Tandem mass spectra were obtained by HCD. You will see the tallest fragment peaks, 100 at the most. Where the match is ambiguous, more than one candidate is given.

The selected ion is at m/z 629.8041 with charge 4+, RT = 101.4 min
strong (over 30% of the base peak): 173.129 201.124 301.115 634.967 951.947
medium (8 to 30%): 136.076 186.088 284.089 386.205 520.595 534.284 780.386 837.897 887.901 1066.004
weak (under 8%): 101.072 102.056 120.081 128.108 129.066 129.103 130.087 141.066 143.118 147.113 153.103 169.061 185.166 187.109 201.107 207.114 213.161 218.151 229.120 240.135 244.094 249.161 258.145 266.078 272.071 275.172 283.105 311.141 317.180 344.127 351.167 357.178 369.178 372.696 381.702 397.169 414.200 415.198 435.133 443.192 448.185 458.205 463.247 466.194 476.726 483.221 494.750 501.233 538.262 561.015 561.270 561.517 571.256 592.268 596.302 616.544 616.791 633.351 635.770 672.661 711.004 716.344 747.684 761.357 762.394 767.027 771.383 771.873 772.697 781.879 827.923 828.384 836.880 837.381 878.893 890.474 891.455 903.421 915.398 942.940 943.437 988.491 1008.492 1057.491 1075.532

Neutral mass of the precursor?
From (m/z − 1.00728) × 4 we get 2515.187 Da.

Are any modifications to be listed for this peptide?
Yes, as follows: carbamidomethylation on C20.

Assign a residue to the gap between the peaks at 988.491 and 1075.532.
Here the gap is 87.041, a match for serine (S) with its residue mass of 87.032.

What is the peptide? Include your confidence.
SLGQDIPMDQRAESPEEVAC[Carbamidomethyl]RK (99%)

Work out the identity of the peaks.
a2 = 173.129, y16²⁺ = 951.947, y16³⁺ = 634.967, b2 = 201.124, GQD internal = 301.115, GQ internal = 186.088, y13²⁺ = 780.386, b4 = 386.205, y18²⁺ = 1066.004, y13³⁺ = 520.595, y4 = 534.284, y14²⁺ = 837.897, b4-NH3 = 369.178, y8²⁺ = 494.750, y15²⁺ = 903.421, y17³⁺ = 672.661, y6 = 762.394, b3 = 258.145, y5 = 633.351, y17²⁺ = 1008.492, y16-NH3²⁺ = 943.437, y1-H2O = 129.103, LGQD internal = 414.200, y20³⁺ = 772.697, y1 = 147.113, QD internal = 244.094, y9²⁺ = 538.262, y18³⁺ = 711.004, immonium Q = 101.072, y5²⁺ = 317.180, y3 = 463.247, y16-H2O²⁺ = 942.940, PMD internal = 344.127, y6²⁺ = 381.702, y1-NH3 = 130.087, DI internal = 229.120, y8 = 988.491, QDI internal = 357.178, y13-NH3²⁺ = 771.873, y9 = 1075.532, b5 = 501.233, b6-H2O = 596.302, immonium E = 102.056, y13-H2O²⁺ = 771.383, b3-H2O = 240.135, b5-H2O = 483.221, y6-H2O²⁺ = 372.696

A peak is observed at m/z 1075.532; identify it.
The signal at m/z 1075.532 is annotated y9: the last 9 residues (SPEEVACRK), charge 1+.

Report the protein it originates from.
E3 ubiquitin-protein ligase HUWE1 (HUWE1, Q7Z6Z7), residues 1382 to 1403.

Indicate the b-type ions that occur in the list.
b2, b3, b4 and b5.